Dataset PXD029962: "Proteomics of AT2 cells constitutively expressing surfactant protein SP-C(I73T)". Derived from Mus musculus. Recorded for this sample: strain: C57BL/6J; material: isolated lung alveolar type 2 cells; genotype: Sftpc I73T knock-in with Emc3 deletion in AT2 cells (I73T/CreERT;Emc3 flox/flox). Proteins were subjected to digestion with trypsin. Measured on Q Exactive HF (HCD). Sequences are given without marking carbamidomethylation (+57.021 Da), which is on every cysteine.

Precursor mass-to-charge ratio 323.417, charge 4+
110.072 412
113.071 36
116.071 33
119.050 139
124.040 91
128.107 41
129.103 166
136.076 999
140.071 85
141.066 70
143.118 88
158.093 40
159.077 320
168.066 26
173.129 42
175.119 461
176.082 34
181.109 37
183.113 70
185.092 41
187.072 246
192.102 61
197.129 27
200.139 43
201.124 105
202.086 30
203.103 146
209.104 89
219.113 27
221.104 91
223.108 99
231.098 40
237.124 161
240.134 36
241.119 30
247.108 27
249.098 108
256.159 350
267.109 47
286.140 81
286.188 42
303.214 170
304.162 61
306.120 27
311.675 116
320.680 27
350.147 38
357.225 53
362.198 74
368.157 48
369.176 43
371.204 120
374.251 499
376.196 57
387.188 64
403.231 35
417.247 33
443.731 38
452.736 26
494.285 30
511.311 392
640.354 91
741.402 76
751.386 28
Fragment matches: 175.119 y1 +R, 303.214 y2 +K, 374.251 y3 +A, 511.311 y4 +H, 256.159 y4^2+, 640.354 y5 +E, 320.680 y5^2+, 741.402 y6 +T, 371.204 y6^2+, 452.736 y7^2+ +Y, 187.072 b2 +DA, 286.140 b3 +V, 387.188 b4 +T, 158.093 y1-NH3, 286.188 y2-NH3, 357.225 y3-NH3, 494.285 y4-NH3, 311.675 y5-H2O^2+, 362.198 y6-H2O^2+, 443.731 y7-H2O^2+, 369.176 b4-H2O, 159.077 a2, 173.129 int VT-CO, 181.109 int HA-CO, 183.113 int VT-H2O, 200.139 int AK, 201.124 int VT, 203.103 int TE-CO, 209.104 int HA, 231.098 int TE, 249.098 int EH-H2O, 267.109 int EH, 350.147 int TEH-H2O, 368.157 int TEH, 110.072 imm. H, 136.076 imm. Y
Candidates:
1. DAVTYTEHAKR	99%
PTMs: none
Formula: C55H87N17O19
Calculated mass: 1289.6364 Da
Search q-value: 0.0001